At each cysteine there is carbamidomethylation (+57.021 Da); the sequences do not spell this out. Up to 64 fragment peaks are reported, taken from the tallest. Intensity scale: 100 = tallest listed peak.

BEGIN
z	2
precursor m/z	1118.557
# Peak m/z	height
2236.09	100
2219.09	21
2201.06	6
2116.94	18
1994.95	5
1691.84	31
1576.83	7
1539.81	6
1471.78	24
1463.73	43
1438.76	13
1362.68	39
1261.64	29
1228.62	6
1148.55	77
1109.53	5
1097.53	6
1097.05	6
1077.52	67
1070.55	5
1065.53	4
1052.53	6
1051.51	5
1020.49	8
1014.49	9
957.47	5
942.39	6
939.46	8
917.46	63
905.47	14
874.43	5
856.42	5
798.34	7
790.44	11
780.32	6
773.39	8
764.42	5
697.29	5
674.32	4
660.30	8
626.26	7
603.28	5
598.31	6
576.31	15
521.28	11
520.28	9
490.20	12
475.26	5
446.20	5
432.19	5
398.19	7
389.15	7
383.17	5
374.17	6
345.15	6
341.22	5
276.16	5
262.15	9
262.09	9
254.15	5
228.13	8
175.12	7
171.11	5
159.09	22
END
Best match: AVTCIDLTTLAGDDTITNVSR [0.99]
Matched intensity: 49% | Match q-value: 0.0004
Ions assigned:
| m/z | ion |
|---|---|
| 175.12 | y1 +R |
| 262.15 | y2 +S |
| 475.26 | y4 +NV |
| 576.31 | y5 +T |
| 790.44 | y7 +TI |
| 905.47 | y8 +D |
| 1020.49 | y9 +D |
| 1077.52 | y10 +G |
| 1148.55 | y11 +A |
| 1261.64 | y12 +L |
| 1362.68 | y13 +T |
| 1463.73 | y14 +T |
| 1691.84 | y16 +DL |
| 171.11 | b2 +AV |
| 432.19 | b4 +TC |
| 660.30 | b6 +ID |
| 773.39 | b7 +L |
| 874.43 | b8 +T |
| 254.15 | b3-H2O |
| 856.42 | b8-H2O |
| 957.47 | b9-H2O |
| 1070.55 | b10-H2O |
| 262.09 | internal TC |
| 389.15 | internal CID |
| 490.20 | internal TCID |

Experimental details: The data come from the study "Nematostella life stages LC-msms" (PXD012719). The analysed material came from Nematostella vectensis. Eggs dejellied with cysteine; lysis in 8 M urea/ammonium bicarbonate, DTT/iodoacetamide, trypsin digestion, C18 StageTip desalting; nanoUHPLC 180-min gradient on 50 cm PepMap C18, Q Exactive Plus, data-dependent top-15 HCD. The proteins had been digested by trypsin. Fragment m/z values are singly charged equivalents where a charge could be assigned, and as recorded otherwise.